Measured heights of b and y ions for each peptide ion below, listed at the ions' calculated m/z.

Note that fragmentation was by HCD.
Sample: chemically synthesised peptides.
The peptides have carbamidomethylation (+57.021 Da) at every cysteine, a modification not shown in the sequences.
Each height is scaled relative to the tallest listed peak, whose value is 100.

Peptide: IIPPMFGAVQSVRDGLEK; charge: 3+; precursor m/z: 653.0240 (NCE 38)
peak 1633.837 8 = y15
peak 1536.784 9 = y14
peak 1405.743 30 = y13
peak 1258.675 42 = y12
peak 1201.654 10 = y11
peak 1130.616 36 = y10
peak 1031.548 50 = y9
peak 903.489 44 = y8
peak 865.948 51 = y16^2
peak 817.422 73 = y15^2
peak 816.457 13 = y7
peak 768.896 46 = y14^2
peak 756.406 5 = b14^2
peak 717.389 16 = y6
peak 703.375 100 = y13^2
peak 629.841 42 = y12^2
peak 565.812 12 = y10^2
peak 561.288 6 = y5
peak 516.278 7 = y9^2
peak 446.261 16 = y4
peak 276.155 5 = y2
peak 227.175 25 = b2
peak 147.113 48 = y1

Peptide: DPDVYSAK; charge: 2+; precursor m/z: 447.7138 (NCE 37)
peak 779.393 3 = y7
peak 682.341 63 = y6
peak 567.314 33 = y5
peak 468.245 79 = y4
peak 427.182 5 = b4
peak 390.200 18 = y7^2
peak 328.114 57 = b3
peak 305.182 100 = y3
peak 284.160 5 = y5^2
peak 218.150 56 = y2
peak 213.087 82 = b2
peak 147.113 64 = y1

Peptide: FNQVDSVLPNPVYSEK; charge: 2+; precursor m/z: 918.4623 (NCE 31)
peak 1446.747 11 = y13
peak 1347.679 29 = y12
peak 1232.652 15 = y11
peak 1145.620 9 = y10
peak 1046.552 48 = y9
peak 933.468 100 = y8
peak 903.457 2 = b8
peak 836.415 8 = y7
peak 790.373 4 = b7
peak 722.372 52 = y6
peak 691.305 2 = b6
peak 625.319 3 = y5
peak 604.273 2 = b5
peak 526.251 30 = y4
peak 489.246 9 = b4
peak 390.177 39 = b3
peak 363.187 15 = y3
peak 276.155 2 = y2
peak 262.119 29 = b2
peak 147.113 3 = y1

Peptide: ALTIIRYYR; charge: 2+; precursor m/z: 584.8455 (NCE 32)
peak 994.572 44 = b8
peak 984.562 13 = y7
peak 883.515 7 = y6
peak 831.509 14 = b7
peak 770.431 11 = y5
peak 668.445 21 = b6
peak 657.347 9 = y4
peak 549.327 21 = y8^2
peak 512.344 3 = b5
peak 501.246 37 = y3
peak 492.785 39 = y7^2
peak 442.261 13 = y6^2
peak 399.260 14 = b4
peak 385.719 9 = y5^2
peak 338.182 11 = y2
peak 329.177 3 = y4^2
peak 286.176 61 = b3
peak 185.128 71 = b2
peak 175.119 100 = y1

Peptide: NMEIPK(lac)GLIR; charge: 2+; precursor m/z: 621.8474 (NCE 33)
peak 1128.645 1 = y9
peak 997.604 30 = y8
peak 868.561 25 = y7
peak 755.477 100 = y6
peak 658.425 3 = y5
peak 488.217 1 = b4
peak 458.309 4 = y4
peak 434.784 2 = y7^2
peak 401.287 1 = y3
peak 378.242 16 = y6^2
peak 375.133 36 = b3
peak 288.203 2 = y2
peak 246.091 36 = b2
peak 175.119 4 = y1

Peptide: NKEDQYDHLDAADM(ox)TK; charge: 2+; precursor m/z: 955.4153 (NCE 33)
peak 1667.685 24 = y14
peak 1538.643 41 = y13
peak 1515.635 57 = b13
peak 1423.616 16 = y12
peak 1400.608 48 = b12
peak 1329.571 31 = b11
peak 1295.557 37 = y11
peak 1258.533 85 = b10
peak 1143.506 57 = b9
peak 1132.494 51 = y10
peak 1030.422 79 = b8
peak 1017.467 78 = y9
peak 898.394 28 = y15^2
peak 893.364 85 = b7
peak 882.362 5 = b15^2
peak 880.408 54 = y8
peak 834.346 40 = y14^2
peak 831.839 11 = b14^2
peak 778.337 24 = b6
peak 769.825 25 = y13^2
peak 767.324 81 = y7
peak 758.321 53 = b13^2
peak 700.807 10 = b12^2
peak 665.289 10 = b11^2
peak 652.297 89 = y6
peak 629.770 19 = b10^2
peak 615.273 16 = b5
peak 581.260 42 = y5
peak 515.715 5 = b8^2
peak 510.223 53 = y4
peak 487.215 81 = b4
peak 395.196 100 = y3
peak 372.188 83 = b3
peak 248.160 89 = y2
peak 243.145 75 = b2
peak 147.113 53 = y1

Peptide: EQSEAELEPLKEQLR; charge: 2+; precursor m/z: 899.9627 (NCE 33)
peak 1541.817 11 = y13
peak 1454.785 5 = y12
peak 1325.742 20 = y11
peak 1254.705 22 = y10
peak 1125.663 31 = y9
peak 1012.579 36 = y8
peak 916.389 1 = b8
peak 883.536 100 = y7
peak 835.441 2 = y14^2
peak 787.347 2 = b7
peak 786.483 4 = y6
peak 771.412 9 = y13^2
peak 727.896 4 = y12^2
peak 674.263 4 = b6
peak 673.399 9 = y5
peak 663.375 6 = y11^2
peak 627.856 3 = y10^2
peak 563.335 2 = y9^2
peak 545.304 11 = y4
peak 545.220 4 = b5
peak 474.183 3 = b4
peak 442.272 5 = y7^2
peak 416.262 9 = y3
peak 345.140 4 = b3
peak 288.203 2 = y2
peak 258.108 13 = b2
peak 175.119 7 = y1

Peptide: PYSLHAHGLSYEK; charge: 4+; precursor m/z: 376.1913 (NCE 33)
peak 904.452 8 = y8
peak 863.416 5 = b8
peak 833.415 13 = y7
peak 696.356 17 = y6
peak 669.336 18 = b6
peak 598.298 16 = b5
peak 526.251 76 = y4
peak 521.259 16 = y9^2
peak 488.754 8 = b9^2
peak 461.239 8 = b4
peak 452.730 6 = y8^2
peak 439.219 37 = y3
peak 432.212 49 = b8^2
peak 417.211 8 = y7^2
peak 403.701 30 = b7^2
peak 348.155 43 = b3
peak 320.171 15 = y5^2
peak 302.156 5 = y8^3
peak 299.653 11 = b5^2
peak 276.155 57 = y2
peak 269.470 42 = b7^3
peak 261.123 49 = b2
peak 147.113 100 = y1

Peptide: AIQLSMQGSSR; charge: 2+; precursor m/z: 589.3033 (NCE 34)
peak 993.478 42 = y9
peak 865.420 73 = y8
peak 752.336 100 = y7
peak 665.304 26 = y6
peak 553.785 2 = y10^2
peak 534.263 25 = y5
peak 513.303 2 = b5
peak 426.271 3 = b4
peak 406.204 28 = y4
peak 349.183 8 = y3
peak 333.155 2 = y6^2
peak 313.187 39 = b3
peak 267.635 2 = y5^2
peak 262.151 4 = y2
peak 185.128 29 = b2
peak 175.119 34 = y1

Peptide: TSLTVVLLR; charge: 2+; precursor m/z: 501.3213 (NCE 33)
peak 900.588 12 = y8
peak 813.556 47 = y7
peak 700.472 100 = y6
peak 599.424 57 = y5
peak 500.355 52 = y4
peak 403.219 4 = b4
peak 401.287 15 = y3
peak 302.171 6 = b3
peak 300.216 1 = y5^2
peak 288.203 10 = y2
peak 189.087 25 = b2
peak 175.119 21 = y1

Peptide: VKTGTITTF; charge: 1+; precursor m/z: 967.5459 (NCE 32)
peak 868.477 17 = y8
peak 802.467 61 = b8
peak 740.383 20 = y7
peak 701.419 60 = b7
peak 600.372 100 = b6
peak 487.287 32 = b5
peak 368.182 24 = y3
peak 329.218 19 = b3
peak 267.134 15 = y2
peak 228.171 43 = b2